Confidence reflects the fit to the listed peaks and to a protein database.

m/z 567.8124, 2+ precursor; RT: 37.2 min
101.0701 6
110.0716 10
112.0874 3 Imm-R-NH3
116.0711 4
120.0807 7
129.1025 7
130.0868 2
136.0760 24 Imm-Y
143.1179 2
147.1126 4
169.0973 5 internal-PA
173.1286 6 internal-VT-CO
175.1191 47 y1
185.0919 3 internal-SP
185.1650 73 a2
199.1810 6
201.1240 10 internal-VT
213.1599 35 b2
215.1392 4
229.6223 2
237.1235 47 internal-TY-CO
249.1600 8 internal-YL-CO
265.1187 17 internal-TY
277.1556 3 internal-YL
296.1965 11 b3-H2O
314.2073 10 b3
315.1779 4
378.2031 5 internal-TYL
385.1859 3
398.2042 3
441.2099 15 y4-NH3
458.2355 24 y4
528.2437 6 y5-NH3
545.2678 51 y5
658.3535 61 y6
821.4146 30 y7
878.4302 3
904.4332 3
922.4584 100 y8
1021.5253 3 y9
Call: LVTYLSPADR
Confidence: 99%
Formula: C51H83N13O16 | Monoisotopic mass: 1133.6081 Da | Mass error: +1.9 ppm | Matched intensity: 90% | Bond coverage: 7 of 9 | Residues whose order the peaks leave open: P7-D9

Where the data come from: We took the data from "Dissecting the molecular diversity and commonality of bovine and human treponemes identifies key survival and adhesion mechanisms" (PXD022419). Sample conditions: organism: Treponema pedis; material: cell pellet. Digestion: trypsin. Data acquired on Q Exactive.